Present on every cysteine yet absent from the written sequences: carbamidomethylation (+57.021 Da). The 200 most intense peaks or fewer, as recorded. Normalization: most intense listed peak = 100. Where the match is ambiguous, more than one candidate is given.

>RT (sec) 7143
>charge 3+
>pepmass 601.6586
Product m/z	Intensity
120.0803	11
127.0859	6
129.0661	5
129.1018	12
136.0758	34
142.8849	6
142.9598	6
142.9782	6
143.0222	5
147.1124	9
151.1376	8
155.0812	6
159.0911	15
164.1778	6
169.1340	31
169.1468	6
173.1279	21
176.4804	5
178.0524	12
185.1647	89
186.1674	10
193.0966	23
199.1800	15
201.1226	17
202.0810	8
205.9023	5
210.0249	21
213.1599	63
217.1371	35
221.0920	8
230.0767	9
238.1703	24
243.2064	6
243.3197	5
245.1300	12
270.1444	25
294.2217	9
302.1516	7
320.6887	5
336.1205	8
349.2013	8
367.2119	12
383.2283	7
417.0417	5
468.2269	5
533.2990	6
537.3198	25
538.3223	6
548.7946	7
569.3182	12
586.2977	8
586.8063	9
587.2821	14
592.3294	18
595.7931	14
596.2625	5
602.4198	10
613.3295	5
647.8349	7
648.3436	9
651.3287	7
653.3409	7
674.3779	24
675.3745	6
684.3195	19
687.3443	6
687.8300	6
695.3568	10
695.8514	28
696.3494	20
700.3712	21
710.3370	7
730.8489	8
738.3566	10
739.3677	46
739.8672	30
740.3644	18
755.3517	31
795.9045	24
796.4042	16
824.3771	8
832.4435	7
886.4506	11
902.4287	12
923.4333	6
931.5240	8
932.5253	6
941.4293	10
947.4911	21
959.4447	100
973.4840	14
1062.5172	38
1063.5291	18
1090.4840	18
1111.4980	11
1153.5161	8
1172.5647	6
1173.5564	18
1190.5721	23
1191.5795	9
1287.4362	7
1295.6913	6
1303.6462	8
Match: VLISSLQDCLHGIESK[+4.0251]
Estimated confidence: near certain, 99%
Modified residues: a SILAC label on K16
Formula: C77H127[2H]4N21O26S
Monoisotopic mass: 1801.9546 Da
Precursor mass error: -0.3 ppm
Matched intensity: 42%
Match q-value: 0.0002
Species: Homo sapiens
Measured neutral mass: 1801.954 Da
Peak identities: 151.1376 = y(1) | 185.1647 = a(2) | 186.1674 = a(2) iso1 | 213.1599 = b(2) | 238.1703 = y(2) | 349.2013 = y(3)-H2O | 367.2119 = y(3) | 537.3198 = y(5) | 538.3223 = y(5) iso1 | 587.2821 = y(10)-NH3 2+ | 595.7931 = y(10) 2+ | 653.3409 = b(12)-H2O 2+ | 674.3779 = y(6) | 687.3443 = y(12)-NH3 2+ | 695.8514 = y(12) 2+ | 696.3494 = y(12) 2+ iso1 | 730.8489 = y(13)-NH3 2+ | 739.3677 = y(13) 2+ | 739.8672 = y(13) 2+ iso1 | 740.3644 = y(13) 2+ iso2 | 795.9045 = y(14) 2+ | 796.4042 = y(14) 2+ iso1 | 947.4911 = y(8) | 1062.5172 = y(9) | 1063.5291 = y(9) iso1 | 1172.5647 = y(10)-H2O | 1173.5564 = y(10)-NH3 | 1190.5721 = y(10) | 1191.5795 = y(10) iso1

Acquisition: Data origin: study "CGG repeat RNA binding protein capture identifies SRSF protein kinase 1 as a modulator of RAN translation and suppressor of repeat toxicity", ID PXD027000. The biological material was derived from Homo sapiens. The proteins had been digested by trypsin. Fragmentation was carried out by HCD, with Orbitrap Fusion as the instrument.